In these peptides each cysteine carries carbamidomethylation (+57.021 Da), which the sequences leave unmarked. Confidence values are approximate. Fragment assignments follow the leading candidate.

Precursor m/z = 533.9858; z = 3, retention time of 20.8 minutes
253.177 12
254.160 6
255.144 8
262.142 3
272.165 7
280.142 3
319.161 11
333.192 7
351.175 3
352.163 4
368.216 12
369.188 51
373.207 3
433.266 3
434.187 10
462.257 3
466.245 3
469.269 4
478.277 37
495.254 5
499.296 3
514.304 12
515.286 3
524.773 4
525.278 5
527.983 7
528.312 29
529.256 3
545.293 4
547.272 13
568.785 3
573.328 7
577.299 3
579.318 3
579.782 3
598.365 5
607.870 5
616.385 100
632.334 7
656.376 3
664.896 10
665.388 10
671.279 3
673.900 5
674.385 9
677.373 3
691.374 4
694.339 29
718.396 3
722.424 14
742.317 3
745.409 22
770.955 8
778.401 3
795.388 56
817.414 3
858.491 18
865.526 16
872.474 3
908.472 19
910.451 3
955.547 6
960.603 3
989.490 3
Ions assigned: 499.296: y4, 598.365: y5 +V, 865.526: y8 +PGI, 433.266: y8++, 616.385: y11++ +PIR, 673.900: y12++ +D, 722.424: y13++ +P, 254.160: b2 +RP, 369.188: b3 +D, 466.245: b4 +P, 579.318: b5 +I, 368.216: b6++ +R, 607.870: b11++, 664.896: b12++ +N, 255.144: y2-NH3, 665.388: y12-NH3++, 351.175: b3-H2O, 352.163: b3-NH3, 718.396: b6-NH3, 872.474: b8-NH3, 656.376: b12-NH3++, 527.983: prec-H2O+++, 528.312: prec-NH3+++
Suggested sequence: RPDPIRPGIVLNPR, 99%
Modified residues: none
Monoisotopic mass: 1598.9369 Da
Error: -0.8 ppm
Intensity explained: 45%
Backbone bonds with an ion: 10 of 13
Residues the ladder does not order: P7-I9, P13-R14
Another precursor seems to contribute: SAITFIDGDK (2+, m/z 533.77): 319.161: y3, 373.207: b4, 434.187: y4, 547.272: y5, 694.339: y6, 795.388: y7, 908.472: y8

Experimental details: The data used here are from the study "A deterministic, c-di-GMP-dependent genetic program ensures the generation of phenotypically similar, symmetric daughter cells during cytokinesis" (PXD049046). Sample organism: Myxococcus xanthus. The sample was digested using trypsin. Measured on Orbitrap Exploris 480 (HCD).